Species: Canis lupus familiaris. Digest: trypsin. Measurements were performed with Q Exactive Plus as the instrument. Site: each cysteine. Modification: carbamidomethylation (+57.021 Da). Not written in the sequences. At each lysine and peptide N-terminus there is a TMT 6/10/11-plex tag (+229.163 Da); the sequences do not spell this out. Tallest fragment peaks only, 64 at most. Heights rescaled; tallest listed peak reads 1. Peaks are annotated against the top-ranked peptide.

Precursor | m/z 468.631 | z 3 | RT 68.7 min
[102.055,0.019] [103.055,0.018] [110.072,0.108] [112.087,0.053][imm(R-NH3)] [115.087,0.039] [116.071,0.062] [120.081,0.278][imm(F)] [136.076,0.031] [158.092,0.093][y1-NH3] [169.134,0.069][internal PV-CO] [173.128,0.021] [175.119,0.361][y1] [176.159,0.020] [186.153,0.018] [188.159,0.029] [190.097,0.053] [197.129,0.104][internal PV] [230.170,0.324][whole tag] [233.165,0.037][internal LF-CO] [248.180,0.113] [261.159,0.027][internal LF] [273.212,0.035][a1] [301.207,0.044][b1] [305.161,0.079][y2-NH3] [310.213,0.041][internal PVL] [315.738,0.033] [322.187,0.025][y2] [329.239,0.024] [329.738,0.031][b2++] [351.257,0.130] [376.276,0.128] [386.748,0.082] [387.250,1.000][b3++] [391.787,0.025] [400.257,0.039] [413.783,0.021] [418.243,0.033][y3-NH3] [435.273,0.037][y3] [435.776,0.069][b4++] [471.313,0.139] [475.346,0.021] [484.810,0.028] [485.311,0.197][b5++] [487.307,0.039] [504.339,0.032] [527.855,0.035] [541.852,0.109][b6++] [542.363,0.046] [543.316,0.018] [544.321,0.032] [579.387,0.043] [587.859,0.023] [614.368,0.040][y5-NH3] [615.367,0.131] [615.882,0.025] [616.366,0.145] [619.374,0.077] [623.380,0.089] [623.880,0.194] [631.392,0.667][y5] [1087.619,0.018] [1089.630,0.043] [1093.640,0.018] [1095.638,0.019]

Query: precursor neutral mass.
1402.871 Da, i.e. (m/z − 1.00728) × 3.

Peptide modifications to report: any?
None to report.

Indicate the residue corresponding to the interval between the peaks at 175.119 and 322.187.
The residue mass of phenylalanine (F) is 147.068, which matches the gap of 147.068.

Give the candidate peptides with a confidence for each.
AKDPVLFR
Reliability: secure

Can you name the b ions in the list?
b1, b2, b3, b4, b5 and b6.

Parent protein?
Ganglioside GM2 activator (GM2A, A0A8C0QF58), residues 45 to 52.

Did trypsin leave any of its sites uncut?
1; cleavage was missed after K2.